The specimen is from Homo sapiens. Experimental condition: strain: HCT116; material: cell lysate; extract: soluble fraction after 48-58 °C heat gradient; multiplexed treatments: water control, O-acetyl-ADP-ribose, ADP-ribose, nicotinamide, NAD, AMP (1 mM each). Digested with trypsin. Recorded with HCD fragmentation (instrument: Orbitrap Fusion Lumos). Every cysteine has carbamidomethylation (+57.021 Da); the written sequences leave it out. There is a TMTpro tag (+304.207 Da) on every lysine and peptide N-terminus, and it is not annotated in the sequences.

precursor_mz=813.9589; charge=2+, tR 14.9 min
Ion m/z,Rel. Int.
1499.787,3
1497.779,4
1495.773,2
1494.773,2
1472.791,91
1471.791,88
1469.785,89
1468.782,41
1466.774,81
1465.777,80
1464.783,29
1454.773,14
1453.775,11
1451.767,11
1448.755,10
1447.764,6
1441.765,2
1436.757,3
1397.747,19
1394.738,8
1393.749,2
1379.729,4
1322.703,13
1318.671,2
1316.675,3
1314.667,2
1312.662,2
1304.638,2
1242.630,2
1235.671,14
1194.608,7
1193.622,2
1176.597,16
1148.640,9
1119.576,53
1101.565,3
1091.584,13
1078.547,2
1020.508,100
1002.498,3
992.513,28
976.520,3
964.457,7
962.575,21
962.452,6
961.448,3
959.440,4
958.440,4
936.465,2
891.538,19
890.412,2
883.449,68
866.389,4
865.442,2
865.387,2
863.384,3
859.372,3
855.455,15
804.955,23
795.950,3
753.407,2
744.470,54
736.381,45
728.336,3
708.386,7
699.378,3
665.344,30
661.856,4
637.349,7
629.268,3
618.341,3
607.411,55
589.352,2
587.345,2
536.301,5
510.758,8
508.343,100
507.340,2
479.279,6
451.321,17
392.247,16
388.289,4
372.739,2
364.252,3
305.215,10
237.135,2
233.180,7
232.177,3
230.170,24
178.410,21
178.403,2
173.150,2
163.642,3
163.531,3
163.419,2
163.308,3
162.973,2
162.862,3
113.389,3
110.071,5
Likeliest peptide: SSGEAFHVGK
Estimated probability: 99%
Runners-up: none close
Chemical formula: C60[13C]14H117N15[15N]4O21; Precursor error: +0.6 ppm; Matched intensity: 49%; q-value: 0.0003; Species: Bos taurus; Measured neutral mass: 1625.903 Da
Peaks accounted for: 451.32 is y1, 508.34 is y2, 607.41 is y3, 744.47 is y4, 891.54 is y5, 962.58 is y6, 1148.64 is y8, 1235.67 is y9, 618.34 is y9++, 392.25 is b1, 479.28 is b2, 536.30 is b3, 665.34 is b4, 736.38 is b5, 883.45 is b6, 1020.51 is b7, 510.76 is b7++, 1119.58 is b8, 1176.60 is b9, 865.44 is b6-H2O, 1002.50 is b7-H2O, 1101.57 is b8-H2O, 364.25 is a1, 637.35 is a4, 708.39 is a5, 855.46 is a6, 992.51 is a7, 1091.58 is a8, 804.96 is prec-H2O++, 237.14 is internal-HV, 110.07 is immonium H, 305.22 is intact tag